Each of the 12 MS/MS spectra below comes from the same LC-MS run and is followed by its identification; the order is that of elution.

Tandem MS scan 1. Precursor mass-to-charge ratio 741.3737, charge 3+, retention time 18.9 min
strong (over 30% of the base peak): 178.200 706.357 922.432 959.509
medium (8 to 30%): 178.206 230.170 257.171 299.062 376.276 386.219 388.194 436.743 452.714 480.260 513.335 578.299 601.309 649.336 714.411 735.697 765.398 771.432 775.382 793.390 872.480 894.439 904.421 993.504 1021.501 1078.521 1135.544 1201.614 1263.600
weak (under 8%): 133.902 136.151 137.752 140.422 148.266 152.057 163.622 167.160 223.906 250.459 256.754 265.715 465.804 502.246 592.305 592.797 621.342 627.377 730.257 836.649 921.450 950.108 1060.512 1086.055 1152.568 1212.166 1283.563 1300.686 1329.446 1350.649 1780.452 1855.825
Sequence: (tmt)-SSSSAGSEVGGQSTGSNHK(tmt)
Confidence in the match: 0.99
Alternative assignments: none
Share of listed intensity explained: 71% | Protein's organism: Mus musculus
Fragment assignments: 230.170 tag ion; 257.171 y2^2; 376.276 y1; 386.219 y5^2; 436.743 y6^2; 480.260 y7^2; 513.335 y2; 578.299 b4; 592.305 y10-H2O^2; 592.797 y10-NH3^2; 601.309 y10^2; 621.342 a5; 627.377 y3; 649.336 b5; 706.357 b6; 714.411 y4; 735.697 precursor-NH3^3; 765.398 a7; 771.432 y5; 775.382 b7-H2O; 793.390 b7; 872.480 y6; 894.439 a8; 904.421 b8-H2O; 922.432 b8; 959.509 y7; 993.504 a9; 1021.501 b9; 1060.512 b10-H2O; 1078.521 b10; 1135.544 b11; 1201.614 y10; 1263.600 b12; 1300.686 y11

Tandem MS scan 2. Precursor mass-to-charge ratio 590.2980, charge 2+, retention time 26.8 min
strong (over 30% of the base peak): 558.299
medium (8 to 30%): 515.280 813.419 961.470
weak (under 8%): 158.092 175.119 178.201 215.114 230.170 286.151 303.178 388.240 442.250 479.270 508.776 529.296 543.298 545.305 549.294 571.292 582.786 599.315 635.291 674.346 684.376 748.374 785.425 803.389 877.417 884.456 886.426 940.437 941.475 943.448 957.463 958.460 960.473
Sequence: (tmt)-M(ox)EELEAGR
Confidence in the match: 0.90
Alternative assignments: none
Share of listed intensity explained: 70% | Protein's organism: Mus musculus
Fragment assignments: 158.092 y1-NH3; 175.119 y1; 215.114 y2-NH3; 230.170 tag ion; 286.151 y3-NH3; 303.178 y3; 442.250 b2-CH4SO; 545.305 y5; 558.299 precursor-CH4SO^2; 571.292 b3-CH4SO; 635.291 b3; 674.346 y6; 684.376 b4-CH4SO; 748.374 b4; 803.389 y7; 813.419 b5-CH4SO; 877.417 b5; 884.456 b6-CH4SO; 941.475 b7-CH4SO

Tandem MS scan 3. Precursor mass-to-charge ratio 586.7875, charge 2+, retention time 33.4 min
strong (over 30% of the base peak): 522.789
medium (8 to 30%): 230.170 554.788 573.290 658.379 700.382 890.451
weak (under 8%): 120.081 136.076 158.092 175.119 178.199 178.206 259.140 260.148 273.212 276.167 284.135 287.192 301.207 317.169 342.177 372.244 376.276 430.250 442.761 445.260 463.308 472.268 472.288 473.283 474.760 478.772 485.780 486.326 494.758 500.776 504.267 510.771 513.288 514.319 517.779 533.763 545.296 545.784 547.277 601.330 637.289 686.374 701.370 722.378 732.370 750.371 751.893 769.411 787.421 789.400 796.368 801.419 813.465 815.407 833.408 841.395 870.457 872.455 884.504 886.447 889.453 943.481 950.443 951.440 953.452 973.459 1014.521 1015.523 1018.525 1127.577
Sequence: (tmt)-M(ox)MEIM(ox)TR
Confidence in the match: 0.85
Alternative assignments: none
Share of listed intensity explained: 24%
Fragment assignments: 158.092 y1-NH3; 175.119 y1; 230.170 tag ion; 259.140 y2-NH3; 276.167 y2; 472.288 y4-CH4SO; 554.788 precursor-CH4SO^2; 573.290 b3-CH4SO; 601.330 y5-CH4SO; 637.289 b3; 686.374 b4-CH4SO; 722.378 a4; 732.370 y6-CH4SO; 750.371 b4; 796.368 y6; 833.408 b5-CH4SO
Apparently also in the isolation window: (tmt)-AAAAADLANR (2+, m/z 586.83): 372.244 b2; 473.283 y4; 514.319 b4; 700.382 b6; 801.419 y8; 813.465 b7; 872.455 y9; 884.504 b8

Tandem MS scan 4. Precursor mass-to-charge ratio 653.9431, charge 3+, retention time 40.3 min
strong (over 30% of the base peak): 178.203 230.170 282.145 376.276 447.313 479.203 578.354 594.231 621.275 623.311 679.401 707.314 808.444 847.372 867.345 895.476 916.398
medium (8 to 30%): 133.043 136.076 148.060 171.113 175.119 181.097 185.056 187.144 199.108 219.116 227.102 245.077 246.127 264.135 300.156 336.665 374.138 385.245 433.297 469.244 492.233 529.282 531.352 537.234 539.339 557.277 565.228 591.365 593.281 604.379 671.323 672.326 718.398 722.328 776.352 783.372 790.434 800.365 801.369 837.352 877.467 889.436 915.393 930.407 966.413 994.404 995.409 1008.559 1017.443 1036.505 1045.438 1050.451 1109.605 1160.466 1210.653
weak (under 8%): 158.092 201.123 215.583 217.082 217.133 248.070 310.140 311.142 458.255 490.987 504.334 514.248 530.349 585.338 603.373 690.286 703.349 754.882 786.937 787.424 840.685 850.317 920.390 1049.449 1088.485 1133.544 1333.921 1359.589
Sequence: (tmt)-DM(ox)EPEM(ox)VC(cam)IDSC(cam)GR
Confidence in the match: 0.99
Alternative assignments: none
Share of listed intensity explained: 31% | Protein's organism: Mus musculus
Fragment assignments: 133.043 Imm-C(cam); 158.092 y1-NH3; 175.119 y1; 230.170 tag ion; 374.138 int. M(ox)EP; 479.203 y4; 492.233 b2; 557.277 b3-CH4SO; 593.281 a3; 594.231 y5; 621.275 b3; 690.286 y6-NH3; 707.314 y6; 783.372 b5-CH4SO; 847.372 b5; 850.317 y7-NH3; 867.345 y7; 930.407 b6-CH4SO; 966.413 y8; 994.404 b6; 1049.449 y9-CH4SO

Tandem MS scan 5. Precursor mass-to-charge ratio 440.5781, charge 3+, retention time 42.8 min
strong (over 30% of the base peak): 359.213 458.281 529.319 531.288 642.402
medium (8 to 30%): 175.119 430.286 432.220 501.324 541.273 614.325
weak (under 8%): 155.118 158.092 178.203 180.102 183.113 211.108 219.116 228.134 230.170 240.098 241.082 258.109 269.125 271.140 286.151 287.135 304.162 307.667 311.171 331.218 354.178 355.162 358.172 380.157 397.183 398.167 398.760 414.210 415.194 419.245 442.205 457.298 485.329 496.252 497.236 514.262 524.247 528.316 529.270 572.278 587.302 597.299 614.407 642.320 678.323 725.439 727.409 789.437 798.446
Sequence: (tmt)-EVALM(ox)VQER
Confidence in the match: 0.99
Alternative assignments: none
Share of listed intensity explained: 85% | Protein's organism: Mus musculus
Fragment assignments: 158.092 y1-NH3; 175.119 y1; 228.134 int. VQ; 230.170 tag ion; 240.098 int. QE-H2O; 258.109 int. QE; 286.151 y2-H2O; 287.135 y2-NH3; 304.162 y2; 331.218 a1; 359.213 b1; 414.210 y3-H2O; 415.194 y3-NH3; 419.245 precursor-CH4SO^3; 430.286 a2; 432.220 y3; 458.281 b2; 501.324 a3; 514.262 y4-NH3; 529.319 b3; 531.288 y4; 614.325 y5-CH4SO; 614.407 a4; 642.402 b4; 678.323 y5; 725.439 b5-CH4SO; 727.409 y6-CH4SO; 789.437 b5; 798.446 y7-CH4SO

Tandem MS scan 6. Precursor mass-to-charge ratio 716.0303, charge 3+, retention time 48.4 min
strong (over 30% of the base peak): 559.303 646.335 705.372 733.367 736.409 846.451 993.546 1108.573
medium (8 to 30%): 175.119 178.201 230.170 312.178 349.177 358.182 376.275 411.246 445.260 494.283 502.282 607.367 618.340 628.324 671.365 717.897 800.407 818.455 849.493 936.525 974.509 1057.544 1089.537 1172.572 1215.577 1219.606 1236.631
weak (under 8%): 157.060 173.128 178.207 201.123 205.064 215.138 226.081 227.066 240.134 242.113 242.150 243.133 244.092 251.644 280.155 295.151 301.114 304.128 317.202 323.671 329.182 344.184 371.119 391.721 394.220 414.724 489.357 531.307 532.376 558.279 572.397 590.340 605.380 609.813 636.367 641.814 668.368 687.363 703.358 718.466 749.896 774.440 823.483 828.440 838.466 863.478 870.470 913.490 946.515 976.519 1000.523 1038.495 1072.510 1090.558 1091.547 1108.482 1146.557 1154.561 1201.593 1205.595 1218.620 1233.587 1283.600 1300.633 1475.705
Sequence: (tmt)-SQGGSSLQDGSLELM(ox)VHR
Confidence in the match: 0.99
Alternative assignments: none
Share of listed intensity explained: 79% | Protein's organism: Mus musculus
Fragment assignments: 173.128 int. SL-CO; 175.119 y1; 201.123 int. SL; 215.138 int. LE-CO; 230.170 tag ion; 242.150 int. LQ; 243.133 int. LE; 244.092 int. QD; 295.151 y2-NH3; 301.114 int. QDG; 312.178 y2; 317.202 b1; 329.182 int. SLQ; 394.220 y3-NH3; 411.246 y3; 445.260 b2; 494.283 y4-CH4SO; 502.282 b3; 531.307 a4; 558.279 y4; 559.303 b4; 607.367 y5-CH4SO; 618.340 a5; 628.324 b5-H2O; 641.814 y11-H2O^2; 646.335 b5; 671.365 y5; 705.372 a6; 733.367 b6; 736.409 y6-CH4SO; 800.407 y6; 818.455 a7; 828.440 b7-H2O; 846.451 b7; 849.493 y7-CH4SO; 913.490 y7; 936.525 y8-CH4SO; 946.515 a8; 974.509 b8; 993.546 y9-CH4SO; 1000.523 y8; 1057.544 y9; 1072.510 b9-NH3; 1089.537 b9; 1108.573 y10-CH4SO; 1146.557 b10; 1154.561 y10-H2O; 1172.572 y10; 1205.595 a11; 1215.577 b11-H2O; 1233.587 b11; 1236.631 y11-CH4SO; 1283.600 y11-NH3; 1300.633 y11; 1475.705 b13

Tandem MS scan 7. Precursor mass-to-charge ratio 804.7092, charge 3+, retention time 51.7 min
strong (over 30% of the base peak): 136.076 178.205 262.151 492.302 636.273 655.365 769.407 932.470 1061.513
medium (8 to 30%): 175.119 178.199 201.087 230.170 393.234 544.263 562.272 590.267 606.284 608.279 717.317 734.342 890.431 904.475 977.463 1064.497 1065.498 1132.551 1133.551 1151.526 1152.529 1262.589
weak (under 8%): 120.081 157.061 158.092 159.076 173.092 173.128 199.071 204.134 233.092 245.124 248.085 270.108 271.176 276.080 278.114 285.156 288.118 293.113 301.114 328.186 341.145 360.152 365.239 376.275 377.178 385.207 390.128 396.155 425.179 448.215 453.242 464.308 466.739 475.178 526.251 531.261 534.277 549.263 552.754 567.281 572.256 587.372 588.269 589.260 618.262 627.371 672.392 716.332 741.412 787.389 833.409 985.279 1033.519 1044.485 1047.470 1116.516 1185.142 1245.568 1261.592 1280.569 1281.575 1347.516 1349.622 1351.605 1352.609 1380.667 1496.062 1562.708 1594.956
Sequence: (tmt)-YVYNYEAESSSGVQGTADSR
Confidence in the match: 0.99
Alternative assignments: none
Share of listed intensity explained: 75% | Protein's organism: Mus musculus
Fragment assignments: 136.076 Imm-Y; 158.092 y1-NH3; 159.076 int. GT; 173.092 int. TA; 175.119 y1; 201.087 int. EA; 230.170 tag ion; 245.124 y2-NH3; 262.151 y2; 270.108 int. AES-H2O; 278.114 int. YN; 285.156 int. GVQ; 288.118 int. AES; 293.113 int. YE; 360.152 y3-NH3; 365.239 a1; 377.178 y3; 393.234 b1; 448.215 y4; 464.308 a2; 492.302 b2; 549.263 y5; 588.269 y6-H2O; 589.260 y6-NH3; 606.284 y6; 627.371 a3; 655.365 b3; 716.332 y7-H2O; 717.317 y7-NH3; 734.342 y7; 741.412 a4; 769.407 b4; 833.409 y8; 890.431 y9; 904.475 a5; 932.470 b5; 977.463 y10; 1033.519 a6; 1044.485 b6-NH3; 1047.470 y11-NH3; 1061.513 b6; 1064.497 y11; 1065.498 y11 13C; 1132.551 b7; 1133.551 b7 13C; 1151.526 y12; 1152.529 y12 13C; 1261.592 b8; 1262.589 b8 13C; 1280.569 y13; 1281.575 y13 13C; 1351.605 y14; 1352.609 y14 13C

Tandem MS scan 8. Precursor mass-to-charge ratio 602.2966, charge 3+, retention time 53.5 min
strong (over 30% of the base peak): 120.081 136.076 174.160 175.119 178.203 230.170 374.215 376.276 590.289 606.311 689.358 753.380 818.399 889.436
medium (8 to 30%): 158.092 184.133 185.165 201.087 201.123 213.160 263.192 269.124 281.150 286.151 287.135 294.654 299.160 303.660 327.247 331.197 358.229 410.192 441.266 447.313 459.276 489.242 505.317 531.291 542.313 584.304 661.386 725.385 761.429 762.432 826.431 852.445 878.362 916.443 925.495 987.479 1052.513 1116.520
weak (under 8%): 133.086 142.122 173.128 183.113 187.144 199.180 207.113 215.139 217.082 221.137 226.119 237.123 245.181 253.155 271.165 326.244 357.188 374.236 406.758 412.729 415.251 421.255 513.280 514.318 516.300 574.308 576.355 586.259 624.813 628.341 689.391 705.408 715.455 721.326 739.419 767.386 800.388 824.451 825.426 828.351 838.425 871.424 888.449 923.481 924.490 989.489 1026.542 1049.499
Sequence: (tmt)-QTM(ox)FYAEVTDAQR
Confidence in the match: 0.99
Alternative assignments: none
Share of listed intensity explained: 55% | Protein's organism: Mus musculus
Fragment assignments: 120.081 Imm-F; 136.076 Imm-Y; 158.092 y1-NH3; 173.128 int. VT-CO; 175.119 y1; 183.113 int. VT-H2O; 201.087 int. AE; 201.123 int. VT; 217.082 int. TD; 230.170 tag ion; 286.151 y2-NH3; 287.135 y5-NH3^2; 357.188 y3-NH3; 358.229 b1; 374.215 y3; 441.266 b2-H2O; 459.276 b2; 489.242 y4; 542.313 b3-CH4SO; 590.289 y5; 606.311 b3; 689.358 y6; 725.385 a4; 753.380 b4; 800.388 y7-H2O; 818.399 y7; 852.445 b5-CH4SO; 871.424 y8-H2O; 888.449 a5; 889.436 y8; 916.443 b5; 923.481 b6-CH4SO; 987.479 b6; 1116.520 b7

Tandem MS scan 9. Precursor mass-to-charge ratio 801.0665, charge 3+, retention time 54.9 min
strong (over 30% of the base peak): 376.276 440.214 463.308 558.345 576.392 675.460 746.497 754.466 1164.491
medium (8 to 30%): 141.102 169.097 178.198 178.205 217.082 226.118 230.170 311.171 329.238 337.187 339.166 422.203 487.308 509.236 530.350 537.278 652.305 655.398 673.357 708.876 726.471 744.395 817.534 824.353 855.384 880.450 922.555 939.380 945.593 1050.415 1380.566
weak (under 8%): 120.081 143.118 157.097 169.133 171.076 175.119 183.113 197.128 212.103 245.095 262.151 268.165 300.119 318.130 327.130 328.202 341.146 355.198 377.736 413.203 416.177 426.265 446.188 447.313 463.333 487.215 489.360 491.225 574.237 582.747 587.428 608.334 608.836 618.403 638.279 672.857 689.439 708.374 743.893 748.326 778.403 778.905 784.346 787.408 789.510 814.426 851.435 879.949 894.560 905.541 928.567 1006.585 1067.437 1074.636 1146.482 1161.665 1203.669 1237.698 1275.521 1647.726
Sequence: (tmt)-VTGAPVPAVSEPQDGDDFQSR
Confidence in the match: 0.99
Alternative assignments: none
Share of listed intensity explained: 41% | Protein's organism: Mus musculus
Fragment assignments: 120.081 Imm-F; 175.119 y1; 226.118 int. GAP; 230.170 tag ion; 262.151 y2; 268.165 int. APV; 329.238 b1; 341.146 int. PQD; 355.198 int. PAVS; 413.203 int. VSEP; 487.308 b3; 530.350 a4; 537.278 y4; 558.345 b4; 574.237 y10-NH3^2; 582.747 y10^2; 652.305 y5; 655.398 b5; 726.471 a6; 754.466 b6; 824.353 y7; 894.560 a8; 922.555 b8; 939.380 y8; 1050.415 y9-NH3; 1067.437 y9; 1146.482 y10-H2O; 1164.491 y10; 1237.698 b11; 1275.521 y11-H2O; 1380.566 y12; 1647.726 y15

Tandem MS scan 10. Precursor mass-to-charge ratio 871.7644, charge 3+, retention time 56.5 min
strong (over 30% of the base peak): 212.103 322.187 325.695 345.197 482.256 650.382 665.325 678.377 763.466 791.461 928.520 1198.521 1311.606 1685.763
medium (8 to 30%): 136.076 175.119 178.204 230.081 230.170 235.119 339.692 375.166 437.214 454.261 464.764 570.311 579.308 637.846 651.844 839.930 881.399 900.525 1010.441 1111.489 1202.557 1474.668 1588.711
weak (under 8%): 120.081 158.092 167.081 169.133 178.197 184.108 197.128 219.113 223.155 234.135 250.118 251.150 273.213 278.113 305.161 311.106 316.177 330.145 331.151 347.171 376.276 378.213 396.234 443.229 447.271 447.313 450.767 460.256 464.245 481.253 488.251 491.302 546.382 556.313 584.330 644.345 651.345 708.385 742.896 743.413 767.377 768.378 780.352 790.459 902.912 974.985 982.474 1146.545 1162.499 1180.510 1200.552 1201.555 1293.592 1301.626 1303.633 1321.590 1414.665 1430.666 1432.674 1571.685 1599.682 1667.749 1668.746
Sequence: (tmt)-DHPVIHPNYLSTETDVEDFR
Confidence in the match: 0.99
Alternative assignments: none
Share of listed intensity explained: 80% | Protein's organism: Mus musculus
Fragment assignments: 120.081 Imm-F; 136.076 Imm-Y; 158.092 y1-NH3; 169.133 int. PV-CO; 175.119 y1; 184.108 int. PN-CO; 197.128 int. PV; 212.103 int. PN; 219.113 y3^2; 223.155 int. IH-CO; 230.170 tag ion; 235.119 int. HP; 250.118 int. NY-CO; 251.150 int. IH; 278.113 int. NY; 305.161 y2-NH3; 322.187 y2; 339.692 b4^2; 345.197 b1; 375.166 int. PNY; 396.234 b5^2; 437.214 y3; 447.271 int. HPVI; 454.261 a2; 464.245 b2-H2O; 464.764 b6^2; 482.256 b2; 488.251 int. PNYL; 570.311 b8^2; 579.308 b3; 650.382 a4; 651.844 b9^2; 665.325 y5; 678.377 b4; 708.385 b10^2; 742.896 b11-H2O^2; 763.466 a5; 780.352 y6; 791.461 b5; 881.399 y7; 900.525 a6; 902.912 y15-H2O^2; 928.520 b6; 974.985 b15^2; 1010.441 y8; 1111.489 y9; 1146.545 b18^2; 1180.510 y10-H2O; 1198.521 y10; 1293.592 y11-H2O; 1311.606 y11; 1474.668 y12; 1571.685 y13-NH3; 1588.711 y13; 1667.749 y14-H2O; 1668.746 y14-NH3; 1685.763 y14

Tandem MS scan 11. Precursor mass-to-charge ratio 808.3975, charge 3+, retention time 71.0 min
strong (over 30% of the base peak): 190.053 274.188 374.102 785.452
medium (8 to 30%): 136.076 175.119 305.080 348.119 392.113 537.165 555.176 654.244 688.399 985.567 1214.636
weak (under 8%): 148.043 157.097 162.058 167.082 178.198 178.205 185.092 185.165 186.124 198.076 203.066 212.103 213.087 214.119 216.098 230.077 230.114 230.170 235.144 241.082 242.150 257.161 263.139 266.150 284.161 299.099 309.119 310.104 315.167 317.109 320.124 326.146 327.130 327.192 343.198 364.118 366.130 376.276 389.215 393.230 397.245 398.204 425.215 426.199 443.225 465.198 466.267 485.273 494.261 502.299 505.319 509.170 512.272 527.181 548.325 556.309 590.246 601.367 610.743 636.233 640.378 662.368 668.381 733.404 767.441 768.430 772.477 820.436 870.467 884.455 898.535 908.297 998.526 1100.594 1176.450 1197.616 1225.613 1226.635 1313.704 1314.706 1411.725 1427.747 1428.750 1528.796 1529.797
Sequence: (ac)-M(ox)DSYVIQTNVNDSLPSVLDVR
Confidence in the match: 0.99
Alternative assignments: none
Share of listed intensity explained: 84% | Protein's organism: Mus musculus
Fragment assignments: 136.076 Imm-Y; 157.097 int. PS-CO; 162.058 a1; 167.082 int. PS-H2O; 175.119 y1; 185.092 int. PS; 186.124 int. NV-CO; 190.053 b1; 203.066 int. DS; 212.103 int. QT-H2O; 214.119 int. NV; 216.098 int. TN; 230.077 int. ND; 230.114 int. QT; 235.144 int. YV-CO; 241.082 b2-CH4SO; 242.150 int. IQ; 257.161 y2-NH3; 263.139 int. YV; 266.150 int. PSV-H2O; 274.188 y2; 284.161 int. PSV; 299.099 int. NDS-H2O; 305.080 b2; 315.167 int. TNV; 317.109 int. NDS; 343.198 int. IQT; 348.119 int. DSY-H2O; 364.118 a3; 366.130 int. DSY; 374.102 b3-H2O; 389.215 y3; 392.113 b3; 393.230 y7^2; 397.245 int. LPSV; 443.225 int. QTNV; 465.198 int. DSYV; 485.273 y4-NH3; 502.299 y4; 512.272 int. PSVLD; 527.181 a4; 537.165 b4-H2O; 555.176 b4; 590.246 b5-CH4SO; 601.367 y5; 636.233 b5-H2O; 654.244 b5; 688.399 y6; 767.441 y7-H2O; 768.430 y7-NH3; 785.452 y7; 898.535 y8; 985.567 y9; 1100.594 y10; 1197.616 y11-NH3; 1214.636 y11; 1313.704 y12; 1314.706 y12 13C; 1427.747 y13; 1428.750 y13 13C; 1528.796 y14; 1529.797 y14 13C

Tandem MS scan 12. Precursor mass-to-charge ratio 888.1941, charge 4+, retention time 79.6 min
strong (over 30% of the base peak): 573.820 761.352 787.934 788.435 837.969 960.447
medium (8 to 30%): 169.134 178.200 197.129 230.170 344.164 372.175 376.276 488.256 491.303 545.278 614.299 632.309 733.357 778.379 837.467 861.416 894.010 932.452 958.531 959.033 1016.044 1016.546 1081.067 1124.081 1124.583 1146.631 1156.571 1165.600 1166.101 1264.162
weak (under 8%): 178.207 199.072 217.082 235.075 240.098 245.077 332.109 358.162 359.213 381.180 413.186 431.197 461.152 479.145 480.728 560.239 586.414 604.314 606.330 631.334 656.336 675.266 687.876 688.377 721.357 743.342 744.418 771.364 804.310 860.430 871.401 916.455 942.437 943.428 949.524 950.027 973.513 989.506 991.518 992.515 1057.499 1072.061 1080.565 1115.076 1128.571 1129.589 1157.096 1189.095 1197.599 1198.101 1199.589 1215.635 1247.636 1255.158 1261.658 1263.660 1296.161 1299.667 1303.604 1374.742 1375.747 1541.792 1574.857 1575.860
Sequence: (tmt)-EEGSEQAPVM(ox)SEDELVSIIDGVLRDDDK(tmt)
Confidence in the match: 0.99
Alternative assignments: none
Share of listed intensity explained: 86% | Protein's organism: Mus musculus
Fragment assignments: 169.134 int. PV-CO; 197.129 int. PV; 199.072 int. SE-H2O; 217.082 int. SE; 230.170 tag ion; 235.075 int. M(ox)S; 245.077 int. ED; 332.109 int. SED; 344.164 int. PVM(ox); 358.162 int. DEL; 359.213 b1; 376.276 y1; 431.197 int. PVM(ox)S; 461.152 int. SEDE; 479.145 int. M(ox)SED; 488.256 b2; 491.303 y2; 545.278 b3; 560.239 int. PVM(ox)SE; 573.820 y8^2; 604.314 a4; 606.330 y3; 614.299 b4-H2O; 631.334 y9^2; 632.309 b4; 675.266 int. PVM(ox)SED; 687.876 y10^2; 688.377 y10^2 13C; 721.357 y4; 733.357 a5; 743.342 b5-H2O; 744.418 y11^2; 761.352 b5; 787.934 y12^2; 788.435 y12^2 13C; 837.467 y13^2; 837.969 y13^2 13C; 860.430 y5-NH3; 871.401 b6-H2O; 894.010 y14^2; 932.452 a7; 942.437 b7-H2O; 943.428 b7-NH3; 949.524 y15-H2O^2; 950.027 y15-H2O^2 13C; 958.531 y15^2; 959.033 y15^2 13C; 960.447 b7; 973.513 y6-NH3; 1016.044 y16^2; 1016.546 y16^2 13C; 1057.499 b8; 1072.061 y17-NH3^2; 1080.565 y17^2; 1081.067 y17^2 13C; 1115.076 y18-H2O^2; 1124.081 y18^2; 1124.583 y18^2 13C; 1128.571 a9; 1146.631 y8; 1156.571 b9; 1165.600 y19-CH4SO^2; 1166.101 y19-CH4SO^2 13C; 1189.095 y19-NH3^2; 1197.599 y19^2; 1198.101 y19^2 13C; 1261.658 y9; 1303.604 b10; 1374.742 y10; 1375.747 y10 13C; 1574.857 y12; 1575.860 y12 13C

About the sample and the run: Biological source: Mus musculus. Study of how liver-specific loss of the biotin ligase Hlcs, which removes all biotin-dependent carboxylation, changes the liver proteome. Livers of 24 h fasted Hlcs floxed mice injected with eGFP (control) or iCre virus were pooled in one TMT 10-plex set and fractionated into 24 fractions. Experimental condition: run type: fraction series; material: liver; genotype: Hlcs floxed; time: 24 h fasted; tmt mix: eGFP-injected control and iCre-injected Hlcs liver knockout; fraction: 20. The digest was prepared with trypsin. The fragmentation method was HCD, and the measurements were made on Orbitrap Fusion Lumos.